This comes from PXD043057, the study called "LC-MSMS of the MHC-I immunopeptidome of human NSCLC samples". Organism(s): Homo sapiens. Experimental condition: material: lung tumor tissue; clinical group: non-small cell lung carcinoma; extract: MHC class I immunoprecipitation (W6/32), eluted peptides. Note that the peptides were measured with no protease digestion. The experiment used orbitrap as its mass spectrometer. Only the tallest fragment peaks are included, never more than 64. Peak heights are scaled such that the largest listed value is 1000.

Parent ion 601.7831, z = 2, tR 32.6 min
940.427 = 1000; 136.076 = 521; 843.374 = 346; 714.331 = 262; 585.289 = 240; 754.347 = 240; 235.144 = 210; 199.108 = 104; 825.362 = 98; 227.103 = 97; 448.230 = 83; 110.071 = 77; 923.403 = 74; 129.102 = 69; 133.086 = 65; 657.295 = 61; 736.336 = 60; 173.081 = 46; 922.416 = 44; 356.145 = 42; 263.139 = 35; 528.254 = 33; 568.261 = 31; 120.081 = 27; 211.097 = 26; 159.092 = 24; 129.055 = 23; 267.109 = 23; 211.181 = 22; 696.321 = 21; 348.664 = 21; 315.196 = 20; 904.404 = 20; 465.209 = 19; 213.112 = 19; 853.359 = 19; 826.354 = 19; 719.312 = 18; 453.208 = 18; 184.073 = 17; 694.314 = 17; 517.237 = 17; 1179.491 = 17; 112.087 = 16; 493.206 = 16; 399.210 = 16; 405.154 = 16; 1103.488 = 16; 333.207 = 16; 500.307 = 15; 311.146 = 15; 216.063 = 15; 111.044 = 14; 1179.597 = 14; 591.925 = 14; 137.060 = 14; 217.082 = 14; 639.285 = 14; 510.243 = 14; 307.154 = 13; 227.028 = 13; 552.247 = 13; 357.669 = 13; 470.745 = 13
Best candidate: VYPEEHSRW (confidence 0.99)
Mods: none; Formula: C55H75N15O16; Monoisotopic mass: 1201.5516 Da; Error: +0.0 ppm; Explained intensity: 77%; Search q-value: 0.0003; Protein: Arginine/serine-rich protein 1 (RSRP1, Q9BUV0); Location: 146-154; Neutral mass: 1201.552 Da; Order not shown by the fragments: S7-W9
Peaks accounted for:
940.427 = 1000 y7; 136.076 = 521 immonium Y; 843.374 = 346 y6; 714.331 = 262 y5; 585.289 = 240 y4; 754.347 = 240 ?; 235.144 = 210 a2; 199.108 = 104 int PE-28; 825.362 = 98 y6-18; 227.103 = 97 int PE; 448.230 = 83 y3; 110.071 = 77 immonium H; 923.403 = 74 y7-17; 129.102 = 69 ?; 133.086 = 65 ?; 657.295 = 61 ?; 736.336 = 60 int PEEHSR; 173.081 = 46 ?; 922.416 = 44 y7-18; 356.145 = 42 int PEE; 263.139 = 35 b2; 528.254 = 33 ?; 568.261 = 31 y4-17; 120.081 = 27 ?; 211.097 = 26 ?; 159.092 = 24 immonium W; 129.055 = 23 ?; 267.109 = 23 int EH; 211.181 = 22 ?; 696.321 = 21 y5-18; 348.664 = 21 y5-18(2+); 315.196 = 20 ?; 904.404 = 20 ?; 465.209 = 19 ?; 213.112 = 19 ?; 853.359 = 19 ?; 826.354 = 19 y6-17; 719.312 = 18 ?; 453.208 = 18 ?; 184.073 = 17 ?; 694.314 = 17 ?; 517.237 = 17 ?; 1179.491 = 17 ?; 112.087 = 16 immonium R-17; 493.206 = 16 int PEEH; 399.210 = 16 ?; 405.154 = 16 ?; 1103.488 = 16 y8; 333.207 = 16 ?; 500.307 = 15 ?; 311.146 = 15 ?; 216.063 = 15 ?; 111.044 = 14 ?; 1179.597 = 14 ?; 591.925 = 14 ?; 137.060 = 14 ?; 217.082 = 14 ?; 639.285 = 14 ?; 510.243 = 14 int EHSR; 307.154 = 13 ?; 227.028 = 13 ?; 552.247 = 13 y8(2+); 357.669 = 13 y5(2+); 470.745 = 13 ?